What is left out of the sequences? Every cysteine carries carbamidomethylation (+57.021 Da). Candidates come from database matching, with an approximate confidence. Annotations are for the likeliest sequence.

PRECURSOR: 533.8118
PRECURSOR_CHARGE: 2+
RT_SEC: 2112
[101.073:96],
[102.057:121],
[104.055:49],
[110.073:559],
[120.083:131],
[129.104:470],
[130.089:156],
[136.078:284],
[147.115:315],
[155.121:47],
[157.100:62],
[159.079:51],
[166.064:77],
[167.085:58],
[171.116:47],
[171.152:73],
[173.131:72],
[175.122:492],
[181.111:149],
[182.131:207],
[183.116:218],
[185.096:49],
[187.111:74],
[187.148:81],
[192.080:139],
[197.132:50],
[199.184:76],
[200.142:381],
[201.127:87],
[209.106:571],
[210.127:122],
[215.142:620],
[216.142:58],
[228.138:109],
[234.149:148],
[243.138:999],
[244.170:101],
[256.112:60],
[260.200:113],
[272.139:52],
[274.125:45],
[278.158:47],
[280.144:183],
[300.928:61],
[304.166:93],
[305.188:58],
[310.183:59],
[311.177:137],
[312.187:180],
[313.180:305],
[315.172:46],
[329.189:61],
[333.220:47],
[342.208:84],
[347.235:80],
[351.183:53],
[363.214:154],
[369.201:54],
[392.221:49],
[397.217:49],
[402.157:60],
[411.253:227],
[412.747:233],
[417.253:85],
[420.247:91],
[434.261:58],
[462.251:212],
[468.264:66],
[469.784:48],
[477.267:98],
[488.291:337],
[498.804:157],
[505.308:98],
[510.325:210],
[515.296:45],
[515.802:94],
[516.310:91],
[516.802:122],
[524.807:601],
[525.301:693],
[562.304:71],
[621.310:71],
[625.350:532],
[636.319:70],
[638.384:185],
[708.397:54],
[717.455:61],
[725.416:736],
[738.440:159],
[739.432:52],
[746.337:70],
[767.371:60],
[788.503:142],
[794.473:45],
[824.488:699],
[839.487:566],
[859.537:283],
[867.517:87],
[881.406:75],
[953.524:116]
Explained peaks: {"175.122": "y1", "304.166": "y2", "417.253": "y3", "488.291": "y4", "625.350": "y5", "313.180": "y5++", "738.440": "y6", "839.487": "y7", "420.247": "y7++", "469.784": "y8++", "228.138": "b2", "329.189": "b3", "210.127": "b2-H2O", "311.177": "b3-H2O", "562.304": "b5-NH3", "101.073": "a1", "200.142": "a2", "524.807": "prec-H2O++", "525.301": "prec-NH3++", "102.057": "imm. E", "110.073": "imm. H"}
Plausible peptides:
1. QVTIHALER (0.99)
Formula: C46H79N15O14 | Calculated monoisotopic mass: 1065.5931 Da | Error: +14.9 ppm | Matched intensity: 33% | Order not shown by the fragments: none

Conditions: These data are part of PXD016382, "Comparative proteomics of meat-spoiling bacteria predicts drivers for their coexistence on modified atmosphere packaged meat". The protease used was trypsin. Instrument = Q Exactive HF-X; fragmentation = HCD.